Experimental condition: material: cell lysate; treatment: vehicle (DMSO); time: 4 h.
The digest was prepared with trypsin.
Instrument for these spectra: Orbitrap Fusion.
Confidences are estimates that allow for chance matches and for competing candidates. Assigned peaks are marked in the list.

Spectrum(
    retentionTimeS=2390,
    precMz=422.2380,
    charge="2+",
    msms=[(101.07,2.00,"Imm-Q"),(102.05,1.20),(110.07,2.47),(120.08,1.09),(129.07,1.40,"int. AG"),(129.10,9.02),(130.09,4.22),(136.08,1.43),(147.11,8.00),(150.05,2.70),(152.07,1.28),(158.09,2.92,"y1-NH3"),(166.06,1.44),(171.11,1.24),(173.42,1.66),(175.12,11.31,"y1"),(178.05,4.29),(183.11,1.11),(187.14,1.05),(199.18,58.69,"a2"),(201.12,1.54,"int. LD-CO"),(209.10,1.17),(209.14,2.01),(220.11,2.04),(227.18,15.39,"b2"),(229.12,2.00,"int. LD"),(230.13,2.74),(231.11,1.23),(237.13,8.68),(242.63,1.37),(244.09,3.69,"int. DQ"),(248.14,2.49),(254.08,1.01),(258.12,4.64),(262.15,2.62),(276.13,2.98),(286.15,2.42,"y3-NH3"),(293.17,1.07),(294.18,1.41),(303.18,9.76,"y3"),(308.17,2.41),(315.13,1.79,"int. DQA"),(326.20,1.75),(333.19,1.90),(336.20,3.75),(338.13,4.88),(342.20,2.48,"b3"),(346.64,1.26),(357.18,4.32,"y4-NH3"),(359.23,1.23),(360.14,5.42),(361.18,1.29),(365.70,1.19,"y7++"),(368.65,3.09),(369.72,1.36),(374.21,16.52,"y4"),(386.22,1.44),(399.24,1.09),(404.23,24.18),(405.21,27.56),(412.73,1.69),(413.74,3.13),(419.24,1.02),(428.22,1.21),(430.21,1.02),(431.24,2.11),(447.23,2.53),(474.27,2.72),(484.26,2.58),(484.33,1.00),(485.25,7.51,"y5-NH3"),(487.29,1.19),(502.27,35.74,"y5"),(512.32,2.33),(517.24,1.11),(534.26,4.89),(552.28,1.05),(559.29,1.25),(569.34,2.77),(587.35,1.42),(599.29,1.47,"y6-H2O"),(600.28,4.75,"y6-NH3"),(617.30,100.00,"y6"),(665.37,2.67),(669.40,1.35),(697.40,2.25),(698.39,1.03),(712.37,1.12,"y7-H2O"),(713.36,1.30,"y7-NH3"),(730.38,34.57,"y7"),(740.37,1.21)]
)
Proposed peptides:
  ILDQAGAR (0.99)
Modified residues: none | Molecular formula: C35H62N12O12 | Precursor mass error: +0.5 ppm | Backbone bonds with an ion: 6 of 7 | Stretches of unproven order: G6-A7